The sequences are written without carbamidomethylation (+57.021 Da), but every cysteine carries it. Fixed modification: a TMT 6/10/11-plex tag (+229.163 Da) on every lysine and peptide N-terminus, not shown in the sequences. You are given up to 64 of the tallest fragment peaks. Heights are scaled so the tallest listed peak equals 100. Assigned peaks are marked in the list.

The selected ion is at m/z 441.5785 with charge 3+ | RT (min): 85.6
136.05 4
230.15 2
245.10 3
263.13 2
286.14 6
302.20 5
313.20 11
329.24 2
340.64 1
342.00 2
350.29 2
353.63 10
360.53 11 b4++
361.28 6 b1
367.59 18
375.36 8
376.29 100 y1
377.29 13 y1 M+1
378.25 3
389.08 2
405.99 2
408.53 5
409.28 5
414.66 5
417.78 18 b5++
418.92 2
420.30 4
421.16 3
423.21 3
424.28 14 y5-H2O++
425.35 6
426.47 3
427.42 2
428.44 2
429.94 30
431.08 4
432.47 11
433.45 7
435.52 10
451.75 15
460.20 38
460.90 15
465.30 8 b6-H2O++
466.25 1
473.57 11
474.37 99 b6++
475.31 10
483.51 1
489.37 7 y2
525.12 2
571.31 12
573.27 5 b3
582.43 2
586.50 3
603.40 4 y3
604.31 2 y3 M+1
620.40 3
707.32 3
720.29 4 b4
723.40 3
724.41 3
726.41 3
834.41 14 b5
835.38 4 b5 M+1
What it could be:
* MPDM[Oxidation]NIK - fairly confident
* M[Oxidation]PDMNIK - doubtful
Positional isomers that this scan does not fully resolve.
Chemical formula: C51[13C]8H101N11[15N]2O16S2; Monoisotopic mass: 1321.7140 Da; Error: -0.2 ppm; Bonds covered: 5 of 6; Neutral mass: 1321.714 Da; Residues whose order the peaks leave open: P2-D3

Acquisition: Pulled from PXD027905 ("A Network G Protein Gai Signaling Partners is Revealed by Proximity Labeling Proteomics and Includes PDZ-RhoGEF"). This sample is of Homo sapiens origin. Digestion: trypsin. Instrument: Orbitrap Fusion; fragmentation: CID. MS2 resolution: low (0.5 m/z tolerance).